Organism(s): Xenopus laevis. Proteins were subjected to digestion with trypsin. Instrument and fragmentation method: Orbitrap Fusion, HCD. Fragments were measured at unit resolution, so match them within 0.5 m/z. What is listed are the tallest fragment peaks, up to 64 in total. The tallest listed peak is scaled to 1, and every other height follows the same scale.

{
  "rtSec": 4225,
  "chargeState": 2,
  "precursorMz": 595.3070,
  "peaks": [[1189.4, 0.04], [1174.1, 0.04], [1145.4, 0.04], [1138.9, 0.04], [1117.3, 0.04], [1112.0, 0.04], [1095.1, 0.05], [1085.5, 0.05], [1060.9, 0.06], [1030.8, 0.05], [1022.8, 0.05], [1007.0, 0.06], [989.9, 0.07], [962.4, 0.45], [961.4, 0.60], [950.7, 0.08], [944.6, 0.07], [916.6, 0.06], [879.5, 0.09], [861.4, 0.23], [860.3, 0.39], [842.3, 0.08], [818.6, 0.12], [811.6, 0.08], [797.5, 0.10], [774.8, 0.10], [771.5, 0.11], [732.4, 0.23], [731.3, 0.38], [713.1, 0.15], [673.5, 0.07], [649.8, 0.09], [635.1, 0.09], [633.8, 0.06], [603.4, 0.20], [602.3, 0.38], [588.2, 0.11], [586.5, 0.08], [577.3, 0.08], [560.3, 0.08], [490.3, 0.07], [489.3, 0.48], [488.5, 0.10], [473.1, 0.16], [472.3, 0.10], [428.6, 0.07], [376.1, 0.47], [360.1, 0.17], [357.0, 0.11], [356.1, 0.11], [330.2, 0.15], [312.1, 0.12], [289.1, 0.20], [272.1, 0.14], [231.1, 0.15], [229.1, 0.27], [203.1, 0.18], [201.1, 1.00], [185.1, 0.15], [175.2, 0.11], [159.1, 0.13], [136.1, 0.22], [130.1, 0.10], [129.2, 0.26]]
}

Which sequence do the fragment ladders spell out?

At charge 2+, a precursor m/z of 595.3070 gives a neutral mass of 1188.599 Da.

y series from the C-terminal end, starting value H2O + H+ (19.018):
y1 175.2: +156.2 = R
y(n) 289.1: +113.9 = tentatively N, or G + G
y(n) 376.1: +87.0 = S
y(n) 489.3: +113.2 = L/I
y(n) 602.3: +113.0 = L/I
y(n) 731.3: +129.0 = E
y(n) 860.3: +129.0 = E
y(n) 961.4: +101.1 = T
Whole peptide (MH+) minus the last y ion: 228.2 = a mass that would fit D + L/I, or E + V, or M + P, or N + N

b series, read from the N-terminus, starting from a proton (1.007):
b2 229.1: +228.1 = a mass that would fit D + L/I, or E + V, or M + P, or N + N
b3 330.2: +101.1 = T
b5 588.2: +258.0 = tentatively E + E

These steps get as far as [228.1]TEELLS[113.9]R, leaving the gaps open. L is written for L/I.

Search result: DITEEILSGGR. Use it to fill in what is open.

The gap of 228.1 is DI, calculated 228.111.
The gap of 113.9 is GG, calculated 114.043.
Peptide mass: 1188.599 Da (calculated).

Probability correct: 99%
Identified fragments: {"a2+": 201.1, "y9+": 961.4, "y5+": 489.3, "y4+": 376.1, "y9+ isotope": 962.4, "y8+": 860.3, "y7+": 731.3, "y6+": 602.3, "b2+": 229.1, "y7+ isotope": 732.4, "y8+ isotope": 861.4, "y3+": 289.1, "y6+ isotope": 603.4, "b3+": 330.2, "y3-NH3+": 272.1, "b3-H2O+": 312.1, "y1+": 175.2, "b5+": 588.2, "y5-NH3+ or y9-H2O++": 472.3, "precursor-H2O++": 586.5, "y8-H2O+": 842.3, "a5+": 560.3, "y5+ isotope": 490.3}